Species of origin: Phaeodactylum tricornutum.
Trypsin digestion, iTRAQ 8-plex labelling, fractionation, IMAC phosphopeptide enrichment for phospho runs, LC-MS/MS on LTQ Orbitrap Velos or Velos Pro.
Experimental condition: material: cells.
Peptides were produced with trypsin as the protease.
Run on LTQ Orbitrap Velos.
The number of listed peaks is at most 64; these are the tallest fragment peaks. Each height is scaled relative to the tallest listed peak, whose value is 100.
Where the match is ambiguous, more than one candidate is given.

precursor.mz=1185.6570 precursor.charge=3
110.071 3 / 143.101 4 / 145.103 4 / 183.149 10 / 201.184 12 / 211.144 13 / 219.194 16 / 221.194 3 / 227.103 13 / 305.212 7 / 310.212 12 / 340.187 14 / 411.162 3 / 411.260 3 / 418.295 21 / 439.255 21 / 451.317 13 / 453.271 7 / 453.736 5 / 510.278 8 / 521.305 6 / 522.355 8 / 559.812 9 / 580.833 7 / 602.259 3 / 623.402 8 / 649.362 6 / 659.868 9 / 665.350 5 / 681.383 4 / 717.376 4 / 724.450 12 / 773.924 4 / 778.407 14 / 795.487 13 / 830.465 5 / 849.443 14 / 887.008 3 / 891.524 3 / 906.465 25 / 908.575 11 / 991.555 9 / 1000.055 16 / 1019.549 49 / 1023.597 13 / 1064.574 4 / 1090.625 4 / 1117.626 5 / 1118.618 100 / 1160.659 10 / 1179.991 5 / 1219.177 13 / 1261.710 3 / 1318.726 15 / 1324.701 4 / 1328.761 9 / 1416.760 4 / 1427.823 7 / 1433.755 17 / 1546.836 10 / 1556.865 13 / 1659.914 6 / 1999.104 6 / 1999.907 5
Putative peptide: (itraq8)-ICQEAGLVPIVEPEILIDGTHDLATTAK(itraq8) - secure, 99%
Modifications: an iTRAQ 8-plex tag on the N-terminus and an iTRAQ 8-plex tag on K28
Chemical formula: C144[13C]14H264N38[15N]2O49S
Calculated mass: 3553.9527 Da
Bond coverage: 25 of 27
Protein: Fructose-bisphosphate aldolase (FbaC5, B7GE67)
Position in protein: 216-243
Species: Phaeodactylum tricornutum
Measured neutral mass: 3553.949 Da
Order not fixed by the main ion series: P9-I10, P13-E14
Assigned peaks: b8 = 1118.618, b7 = 1019.549, b6 = 906.465, PIVE internal = 439.255, b1 = 418.295, y11 = 1433.755, y16 2+ = 1000.055, y10 = 1318.726, b5 = 849.443, b4 = 778.407, PEI internal = 340.187, b12 = 1556.865, y1 = 451.317, y5 = 795.487, y7 = 1023.597, EP internal = 227.103, PI internal = 211.144, y20 2+ = 1219.177, LVP internal = 310.212, y4 = 724.450, y6 = 908.575, y8 = 1160.659, y12 = 1546.836, PI-CO internal = 183.149, b10 = 1328.761, a7 = 991.555, y10 2+ = 659.868, y3 = 623.402, y2 = 522.355, y8 2+ = 580.833, tag ion = 305.212, b11 = 1427.823, PEIL internal = 453.271, y13 = 1659.914, b3 = 649.362, y16 = 1999.104, b2 = 521.305, precursor-NH3 3+ = 1179.991, PIVEPE internal = 665.350, y13 2+ = 830.465, PEILID internal = 681.383, y11 2+ = 717.376, y12 2+ = 773.924, y17 2+ = 1064.574, a8 = 1090.625, y14 2+ = 887.008, y9 = 1261.710, DGTH internal = 411.162, imm. H = 110.071